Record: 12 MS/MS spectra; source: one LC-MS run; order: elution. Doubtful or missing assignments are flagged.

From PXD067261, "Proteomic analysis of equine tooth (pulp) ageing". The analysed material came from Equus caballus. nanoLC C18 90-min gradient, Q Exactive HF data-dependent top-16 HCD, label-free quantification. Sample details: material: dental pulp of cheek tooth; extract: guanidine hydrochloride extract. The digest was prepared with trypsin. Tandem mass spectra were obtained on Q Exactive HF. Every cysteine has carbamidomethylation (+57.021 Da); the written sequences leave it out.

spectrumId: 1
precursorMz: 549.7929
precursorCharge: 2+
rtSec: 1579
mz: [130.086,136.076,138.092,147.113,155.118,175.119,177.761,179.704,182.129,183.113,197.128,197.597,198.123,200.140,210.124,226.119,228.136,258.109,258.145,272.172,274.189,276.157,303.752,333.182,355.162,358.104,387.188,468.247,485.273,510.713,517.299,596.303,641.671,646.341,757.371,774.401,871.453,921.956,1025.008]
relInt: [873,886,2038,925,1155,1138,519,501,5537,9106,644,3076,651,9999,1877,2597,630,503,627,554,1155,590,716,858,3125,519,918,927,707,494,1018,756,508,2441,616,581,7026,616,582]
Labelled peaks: 147.113 y1, 276.157 y2, 517.299 y4, 646.341 y5, 774.401 y6, 871.453 y7, 228.136 b2, 130.086 y1-NH3, 258.145 y2-H2O, 387.188 y3-NH3, 757.371 y6-NH3, 210.124 b2-H2O, 200.140 a2, 197.128 int(VP), 198.123 int(PQ-CO), 226.119 int(PQ), 258.109 int(QE), 355.162 int(PQE), 468.247 int(PQEL), 596.303 int(PQELQ)
Ranked matches:
1. QVPQELQEK (firm)
Formula: C47H79N13O17
Calculated mass: 1097.5717 Da
Precursor mass error: -0.4 ppm
Backbone bonds with an ion: 6 of 8
Residues whose order the peaks leave open: Q1-V2, L6-Q7

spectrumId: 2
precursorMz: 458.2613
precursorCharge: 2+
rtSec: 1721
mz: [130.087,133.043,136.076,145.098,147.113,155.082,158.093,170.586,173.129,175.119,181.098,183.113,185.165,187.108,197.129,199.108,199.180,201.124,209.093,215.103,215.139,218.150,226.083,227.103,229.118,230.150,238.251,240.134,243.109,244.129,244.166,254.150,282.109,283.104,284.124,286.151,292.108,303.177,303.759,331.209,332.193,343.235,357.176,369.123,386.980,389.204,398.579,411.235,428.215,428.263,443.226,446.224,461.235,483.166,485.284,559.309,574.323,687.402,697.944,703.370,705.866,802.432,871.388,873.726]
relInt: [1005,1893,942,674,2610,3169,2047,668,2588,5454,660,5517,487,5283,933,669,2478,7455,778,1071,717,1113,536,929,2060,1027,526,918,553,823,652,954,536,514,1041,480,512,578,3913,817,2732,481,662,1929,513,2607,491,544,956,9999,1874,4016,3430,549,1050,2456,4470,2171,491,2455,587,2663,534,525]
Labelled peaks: 147.113 y1, 218.150 y2, 332.193 y3, 461.235 y4, 574.323 y5, 687.402 y6, 229.118 b2, 130.087 y1-NH3, 443.226 y4-H2O, 201.124 a2, 357.176 int(IEN), 428.215 int(IENA)
Ranked matches:
1. EVLIENAK (firm)
Formula: C40H70N10O14
Calculated mass: 914.5073 Da
Precursor mass error: +0.8 ppm
Backbone bonds with an ion: 6 of 7
Residues whose order the peaks leave open: E1-V2

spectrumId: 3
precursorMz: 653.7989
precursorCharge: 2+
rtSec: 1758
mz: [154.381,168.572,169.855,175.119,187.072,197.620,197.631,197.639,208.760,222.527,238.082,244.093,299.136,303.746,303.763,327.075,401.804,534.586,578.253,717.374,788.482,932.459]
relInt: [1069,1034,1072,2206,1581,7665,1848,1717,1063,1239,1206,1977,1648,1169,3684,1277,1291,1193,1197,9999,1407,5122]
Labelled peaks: 175.119 y1, 717.374 y6, 932.459 y8, 187.072 b2, 244.093 b3
Ranked matches:
1. GEGMSQPATICR (good)
Formula: C51H87N17O19S2
Calculated mass: 1305.5806 Da
Precursor mass error: +2.1 ppm
Backbone bonds with an ion: 5 of 11
Residues whose order the peaks leave open: G1-E2, S5-Q6, P7-C11

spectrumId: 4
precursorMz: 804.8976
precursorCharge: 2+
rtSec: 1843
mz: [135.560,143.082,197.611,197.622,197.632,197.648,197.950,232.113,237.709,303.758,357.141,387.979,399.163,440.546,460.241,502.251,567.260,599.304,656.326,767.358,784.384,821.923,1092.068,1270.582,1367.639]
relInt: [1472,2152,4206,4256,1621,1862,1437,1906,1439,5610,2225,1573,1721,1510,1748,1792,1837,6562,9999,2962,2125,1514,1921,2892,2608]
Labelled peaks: 502.251 y4, 599.304 y5, 656.326 y6, 784.384 y7, 1270.582 y12, 1367.639 y13, 143.082 b2, 767.358 y7-NH3, 357.141 int(PSGD)
Ranked matches:
1. AAVPSGDQVQGPPEEK (good)
Formula: C68H109N19O26
Calculated mass: 1607.7791 Da
Precursor mass error: +1.0 ppm
Backbone bonds with an ion: 7 of 15
Residues whose order the peaks leave open: S5-V9, P13-K16

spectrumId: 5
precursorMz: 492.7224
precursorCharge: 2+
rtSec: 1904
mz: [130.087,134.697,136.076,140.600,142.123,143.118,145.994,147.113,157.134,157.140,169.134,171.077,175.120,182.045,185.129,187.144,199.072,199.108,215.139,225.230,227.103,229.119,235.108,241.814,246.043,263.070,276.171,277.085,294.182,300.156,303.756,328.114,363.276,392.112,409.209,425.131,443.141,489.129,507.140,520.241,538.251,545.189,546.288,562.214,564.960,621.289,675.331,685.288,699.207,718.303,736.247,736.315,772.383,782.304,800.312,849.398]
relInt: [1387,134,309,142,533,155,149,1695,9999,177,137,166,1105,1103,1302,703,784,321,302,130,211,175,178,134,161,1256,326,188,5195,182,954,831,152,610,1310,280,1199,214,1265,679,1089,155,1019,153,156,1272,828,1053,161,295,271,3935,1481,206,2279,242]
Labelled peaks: 147.113 y1, 294.182 y2, 409.209 y3, 538.251 y4, 685.288 y5, 800.312 y6, 185.129 b2, 300.156 b3, 130.087 y1-NH3, 276.171 y2-H2O, 520.241 y4-H2O, 621.289 y5-CH4SO, 736.315 y6-CH4SO, 782.304 y6-H2O, 849.398 y7-CH4SO, 157.134 a2, 229.119 int(LD), 263.070 int(DM[Oxidation]), 277.085 int(M[Oxidation]E), 392.112 int(DM[Oxidation]E), 507.140 int(DM[Oxidation]ED)
Ranked matches:
1. ALDM[Oxidation]EDFK (firm)
Formula: C42H65N9O16S
Calculated mass: 983.4270 Da
Precursor mass error: +3.3 ppm
Backbone bonds with an ion: 6 of 7
Residues whose order the peaks leave open: A1-L2

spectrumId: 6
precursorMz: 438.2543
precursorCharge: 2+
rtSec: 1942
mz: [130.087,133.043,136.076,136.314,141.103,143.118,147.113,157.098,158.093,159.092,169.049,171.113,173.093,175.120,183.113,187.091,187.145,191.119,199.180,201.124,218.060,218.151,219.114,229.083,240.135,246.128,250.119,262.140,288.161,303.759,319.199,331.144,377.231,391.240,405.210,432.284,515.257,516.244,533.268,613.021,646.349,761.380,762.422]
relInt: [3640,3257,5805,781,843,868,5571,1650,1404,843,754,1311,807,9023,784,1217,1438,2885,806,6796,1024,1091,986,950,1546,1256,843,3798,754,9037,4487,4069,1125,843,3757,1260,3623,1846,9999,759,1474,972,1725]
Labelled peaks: 147.113 y1, 218.151 y2, 319.199 y3, 432.284 y4, 762.422 y7, 171.113 b2, 331.144 b3, 130.087 y1-NH3, 201.124 y2-NH3, 143.118 a2, 133.043 C(cam) immonium
Ranked matches:
1. IGCIITAK (firm)
Formula: C38H70N10O11S
Calculated mass: 874.4946 Da
Precursor mass error: -0.7 ppm
Backbone bonds with an ion: 7 of 7
Residues whose order the peaks leave open: none

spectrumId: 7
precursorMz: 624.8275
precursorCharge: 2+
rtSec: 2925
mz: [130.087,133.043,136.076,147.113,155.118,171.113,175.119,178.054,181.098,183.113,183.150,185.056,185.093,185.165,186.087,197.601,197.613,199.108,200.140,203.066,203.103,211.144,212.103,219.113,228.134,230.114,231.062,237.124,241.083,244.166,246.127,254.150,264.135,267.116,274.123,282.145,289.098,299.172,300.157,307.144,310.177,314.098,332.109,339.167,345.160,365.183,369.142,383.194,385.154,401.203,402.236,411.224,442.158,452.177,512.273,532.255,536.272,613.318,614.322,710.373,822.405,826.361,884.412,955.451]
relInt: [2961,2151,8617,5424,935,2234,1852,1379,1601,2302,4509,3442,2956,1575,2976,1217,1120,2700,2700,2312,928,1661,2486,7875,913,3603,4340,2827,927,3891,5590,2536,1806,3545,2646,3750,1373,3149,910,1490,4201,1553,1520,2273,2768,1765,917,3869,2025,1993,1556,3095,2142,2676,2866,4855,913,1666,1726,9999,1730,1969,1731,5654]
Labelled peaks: 147.113 y1, 307.144 y2, 532.255 y4, 826.361 y6, 130.087 y1-NH3, 185.165 a2, 133.043 C(cam) immonium, 136.076 Y immonium
Ranked matches:
1. VIPLYMPQCK (good)
Formula: C57H93N13O14S2
Calculated mass: 1247.6406 Da
Precursor mass error: -0.2 ppm
Backbone bonds with an ion: 4 of 9
Residues whose order the peaks leave open: V1-L4, Y5-M6, P7-Q8
Likely interfering peptide: DDTQCLANLQPTTTYK, 3+, precursor 623.63. Ions: 231.062 b2, 310.177 y2, 332.109 b3, 411.224 y3, 512.273 y4, 613.318 y5, 710.373 y6

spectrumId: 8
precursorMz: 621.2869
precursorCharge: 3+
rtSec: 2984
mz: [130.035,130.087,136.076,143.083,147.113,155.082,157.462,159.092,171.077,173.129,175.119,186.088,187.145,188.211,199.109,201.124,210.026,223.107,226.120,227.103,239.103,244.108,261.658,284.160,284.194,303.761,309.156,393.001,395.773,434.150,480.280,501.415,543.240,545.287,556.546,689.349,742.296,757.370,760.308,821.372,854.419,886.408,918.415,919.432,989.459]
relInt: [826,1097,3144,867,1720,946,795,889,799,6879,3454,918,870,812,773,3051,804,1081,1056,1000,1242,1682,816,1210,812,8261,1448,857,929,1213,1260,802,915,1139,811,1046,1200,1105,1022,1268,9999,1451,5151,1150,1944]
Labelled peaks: 175.119 y1, 545.287 y4, 821.372 y6, 918.415 y7, 989.459 y8, 434.150 b3, 760.308 b7, 757.370 y6-CH4SO, 854.419 y7-CH4SO, 742.296 b7-H2O, 226.120 int(PGA), 159.092 W immonium
Ranked matches:
1. CWSPGATIAPEM[Oxidation]CPIR (good)
Formula: C79H124N22O24S3
Calculated mass: 1860.8321 Da
Precursor mass error: +3.6 ppm
Backbone bonds with an ion: 7 of 15
Residues whose order the peaks leave open: C1-S3, P4-T7, E11-M12, C13-I15

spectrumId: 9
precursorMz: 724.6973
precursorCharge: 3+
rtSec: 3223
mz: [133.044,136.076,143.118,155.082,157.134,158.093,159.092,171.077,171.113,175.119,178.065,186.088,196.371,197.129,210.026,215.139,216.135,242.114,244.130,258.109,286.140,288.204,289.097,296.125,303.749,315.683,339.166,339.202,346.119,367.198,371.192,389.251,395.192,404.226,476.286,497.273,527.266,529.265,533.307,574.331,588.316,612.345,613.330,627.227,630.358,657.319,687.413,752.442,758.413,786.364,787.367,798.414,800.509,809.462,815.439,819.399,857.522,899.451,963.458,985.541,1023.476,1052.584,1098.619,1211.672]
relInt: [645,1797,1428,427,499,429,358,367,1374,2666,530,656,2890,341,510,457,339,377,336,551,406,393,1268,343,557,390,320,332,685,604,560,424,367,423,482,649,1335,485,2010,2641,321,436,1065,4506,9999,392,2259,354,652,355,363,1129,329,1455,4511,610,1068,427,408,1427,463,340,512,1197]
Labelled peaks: 175.119 y1, 288.204 y2, 389.251 y3, 476.286 y4, 533.307 y5, 630.358 y6, 315.683 y6^2+, 758.413 y7, 815.439 y8, 985.541 y10, 171.113 b2, 286.140 b3, 529.265 b6, 657.319 b7, 786.364 b8, 899.451 b9, 158.093 y1-NH3, 612.345 y6-H2O, 613.330 y6-NH3, 798.414 y8-NH3, 143.118 a2, 155.082 int(PG), 186.088 int(QG), 197.129 int(TL-H2O), 215.139 int(TL), 242.114 int(PGS), 244.130 int(SGV), 258.109 int(QE), 289.097 int(CQ), 346.119 int(CQG), 371.192 int(QEL), 133.044 C(cam) immonium, 787.367 b8 iso1
Ranked matches:
1. LGDSGVQELCQGLGQPGSTLR (firm)
Formula: C89H150N28O33S
Calculated mass: 2171.0641 Da
Precursor mass error: +2.8 ppm
Backbone bonds with an ion: 15 of 20
Residues whose order the peaks leave open: L1-G2, S4-V6, C10-Q11, G12-L13

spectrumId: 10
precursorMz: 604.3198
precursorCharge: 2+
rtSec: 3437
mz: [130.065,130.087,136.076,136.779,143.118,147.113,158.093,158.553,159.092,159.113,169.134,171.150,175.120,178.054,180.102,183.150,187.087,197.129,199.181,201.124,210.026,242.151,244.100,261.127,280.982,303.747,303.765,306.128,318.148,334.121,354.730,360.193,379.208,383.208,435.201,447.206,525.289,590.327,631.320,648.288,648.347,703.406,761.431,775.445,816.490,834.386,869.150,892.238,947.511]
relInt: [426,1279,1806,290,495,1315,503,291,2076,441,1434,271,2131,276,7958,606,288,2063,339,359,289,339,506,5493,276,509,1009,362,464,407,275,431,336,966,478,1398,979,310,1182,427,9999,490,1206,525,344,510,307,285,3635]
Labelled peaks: 175.120 y1, 648.347 y6, 761.431 y7, 947.511 y8, 261.127 b2, 447.206 b3, 158.093 y1-NH3, 435.201 y4-NH3, 631.320 y6-NH3, 197.129 b2-CH4SO, 383.208 b3-CH4SO, 306.128 int(M[Oxidation]W-CO), 334.121 int(M[Oxidation]W), 360.193 int(PVY), 136.076 Y immonium, 159.092 W immonium
Ranked matches:
1. LM[Oxidation]WIPVYGGR (good)
Formula: C57H86N14O13S
Calculated mass: 1206.6220 Da
Precursor mass error: +2.6 ppm
Backbone bonds with an ion: 4 of 9
Residues whose order the peaks leave open: L1-M2, P5-G9

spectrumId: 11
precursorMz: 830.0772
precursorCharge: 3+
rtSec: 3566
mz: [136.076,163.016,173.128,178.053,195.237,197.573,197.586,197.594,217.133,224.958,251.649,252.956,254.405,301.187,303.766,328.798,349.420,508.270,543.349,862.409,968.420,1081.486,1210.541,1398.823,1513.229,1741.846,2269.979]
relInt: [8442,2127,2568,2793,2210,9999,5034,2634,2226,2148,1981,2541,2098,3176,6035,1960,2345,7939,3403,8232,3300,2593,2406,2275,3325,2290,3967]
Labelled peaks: 301.187 y3, 968.420 b9, 1081.486 b10, 1210.541 b11, 136.076 Y immonium
Ranked matches:
1. [Gln->pyro-Glu]-QGTFHSQQALEYGTQLVGGTTPGK (tentative)

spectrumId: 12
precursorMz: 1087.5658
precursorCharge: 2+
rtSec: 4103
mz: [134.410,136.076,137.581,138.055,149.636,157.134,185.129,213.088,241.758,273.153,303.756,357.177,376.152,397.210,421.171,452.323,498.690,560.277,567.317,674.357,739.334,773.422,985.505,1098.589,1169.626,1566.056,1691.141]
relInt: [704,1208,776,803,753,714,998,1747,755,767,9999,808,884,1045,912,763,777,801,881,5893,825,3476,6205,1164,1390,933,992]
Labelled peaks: 674.357 y6, 773.422 y7, 985.505 y9, 1098.589 y10, 1169.626 y11, 185.129 b2, 397.210 b4-H2O, 560.277 b5-H2O, 157.134 a2, 213.088 int(PD), 357.177 int(QEV), 421.171 int(YQE), 136.076 Y immonium
Ranked matches:
1. AIETYQEVAALPDVPADLMK (good)
Formula: C97H156N22O32S
Calculated mass: 2173.0977 Da
Precursor mass error: +8.9 ppm
Backbone bonds with an ion: 6 of 19
Residues whose order the peaks leave open: A1-I2, E3-A9, P12-D13, P15-K20